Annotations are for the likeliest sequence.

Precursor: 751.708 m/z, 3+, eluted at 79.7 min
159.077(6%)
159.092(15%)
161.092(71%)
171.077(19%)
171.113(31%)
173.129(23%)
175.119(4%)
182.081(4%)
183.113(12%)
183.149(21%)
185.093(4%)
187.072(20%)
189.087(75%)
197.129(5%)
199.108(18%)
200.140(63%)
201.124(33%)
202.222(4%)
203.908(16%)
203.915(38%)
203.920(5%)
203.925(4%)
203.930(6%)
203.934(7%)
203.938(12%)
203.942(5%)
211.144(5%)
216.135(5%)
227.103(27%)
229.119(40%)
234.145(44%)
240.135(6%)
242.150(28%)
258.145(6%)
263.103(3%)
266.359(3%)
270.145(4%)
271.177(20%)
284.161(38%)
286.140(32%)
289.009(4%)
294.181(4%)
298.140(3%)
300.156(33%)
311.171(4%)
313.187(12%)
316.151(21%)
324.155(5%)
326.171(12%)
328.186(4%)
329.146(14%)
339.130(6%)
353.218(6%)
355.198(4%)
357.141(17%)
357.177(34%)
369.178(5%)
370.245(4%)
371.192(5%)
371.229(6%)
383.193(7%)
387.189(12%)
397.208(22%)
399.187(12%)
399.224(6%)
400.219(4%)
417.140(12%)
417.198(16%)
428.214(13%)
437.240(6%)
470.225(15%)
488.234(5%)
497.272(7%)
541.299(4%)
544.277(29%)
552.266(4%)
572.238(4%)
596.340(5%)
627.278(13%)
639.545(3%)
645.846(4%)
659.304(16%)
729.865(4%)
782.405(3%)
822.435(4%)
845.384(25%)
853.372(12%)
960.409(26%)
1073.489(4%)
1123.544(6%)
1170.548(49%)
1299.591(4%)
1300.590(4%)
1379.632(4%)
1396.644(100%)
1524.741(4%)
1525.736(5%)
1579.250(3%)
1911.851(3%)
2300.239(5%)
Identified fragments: 159.077 int(DA-CO) | 159.092 immonium W | 161.092 a2 | 171.077 b2-H2O | 171.113 int(AV) | 173.129 int(SL-CO) | 183.113 int(SL-H2O) | 183.149 int(PI-CO) | 187.072 int(DA) | 189.087 b2 | 199.108 y3++ | 200.140 int(AK) | 201.124 int(SL) | 211.144 int(PI) | 216.135 y2-H2O | 227.103 int(PE) | 229.119 int(LD) | 234.145 y2 | 242.150 int(AVA) | 263.103 int(DF) | 271.177 int(AAK) | 284.161 b3-H2O | 286.140 int(DAV) | 298.140 int(SLD-H2O) | 300.156 int(LDA) | 313.187 int(AVAA) | 316.151 int(SLD) | 324.155 int(PEP) | 326.171 int(PID) | 355.198 int(KPE) | 357.177 int(DAVA) | 370.245 int(VAAK) | 387.189 int(SLDA) | 397.208 y3 | 399.187 b4-H2O | 399.224 int(LDAV) | 417.140 int(DWD) | 417.198 b4 | 437.240 int(PEPI) | 470.225 b5-H2O | 488.234 b5 | 544.277 y4 | 552.266 int(PEPID) | 627.278 int(PIDWD) | 659.304 y5 | 845.384 y6 | 960.409 y7 | 1073.489 y8 | 1170.548 y9 | 1299.591 y10 | 1300.590 y10 isotope | 1396.644 y11 | 1524.741 y12 | 1525.736 y12 isotope
Best candidate: TSLDAVAAKPEPIDWDFYSK
Estimated confidence: almost certain
Modifications: none | Calculated mass: 2252.1001 Da | Bond coverage: 14 of 19 | Residues the ladder does not order: T1-S2, L3-D4, V6-A8, S19-K20

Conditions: Digestion was done with trypsin. Spectra from Q Exactive.